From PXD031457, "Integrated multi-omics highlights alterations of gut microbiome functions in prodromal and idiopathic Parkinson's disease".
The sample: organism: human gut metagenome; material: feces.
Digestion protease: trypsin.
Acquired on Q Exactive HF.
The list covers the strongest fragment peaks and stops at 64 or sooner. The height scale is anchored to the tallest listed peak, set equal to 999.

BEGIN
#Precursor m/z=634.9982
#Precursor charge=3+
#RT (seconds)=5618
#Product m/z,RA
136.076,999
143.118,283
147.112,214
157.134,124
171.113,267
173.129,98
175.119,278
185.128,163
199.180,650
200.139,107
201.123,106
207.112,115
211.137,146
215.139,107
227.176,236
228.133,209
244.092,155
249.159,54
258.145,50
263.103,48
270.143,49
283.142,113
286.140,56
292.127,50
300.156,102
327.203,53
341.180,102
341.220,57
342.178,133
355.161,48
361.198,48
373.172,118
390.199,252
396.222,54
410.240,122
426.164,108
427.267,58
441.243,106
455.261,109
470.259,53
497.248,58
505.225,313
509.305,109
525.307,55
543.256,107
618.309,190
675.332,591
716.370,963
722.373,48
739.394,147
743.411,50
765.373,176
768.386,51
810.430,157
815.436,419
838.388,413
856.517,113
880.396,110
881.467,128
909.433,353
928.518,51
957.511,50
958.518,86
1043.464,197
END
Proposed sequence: IINEPTAAALAYGLDNEK
Probability correct: 99%
Modified residues: none
Error: -0.4 ppm
Bond coverage: 13 of 17
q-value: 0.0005
Precursor neutral mass: 1901.973 Da
Stretches of unproven order: P5-A7, N16-E17
Fragment assignments: 147.112 [y1+] | 390.199 [y3+] | 505.225 [y4+] | 618.309 [y5+] | 675.332 [y6+] | 838.388 [y7+] | 909.433 [y8+] | 227.176 [b2+] | 341.220 [b3+] | 470.259 [b4+] | 739.394 [b7+] | 810.430 [b8+] | 881.467 [b9+] | 258.145 [y2-H2O+] | 373.172 [y3-NH3+] | 722.373 [b7-NH3+] | 199.180 [a2+] | 143.118 [int. GL-CO] | 157.134 [int. AL-CO] | 171.113 [int. GL] | 185.128 [int. AL] | 200.139 [int. IN-CO] | 228.133 [int. IN] | 244.092 [int. NE] | 270.143 [int. PTA] | 286.140 [int. GLD] | 292.127 [int. AYG] | 327.203 [int. AAAL] | 341.180 [int. PTAA] | 525.307 [int. PTAAAL] | 136.076 [immonium Y]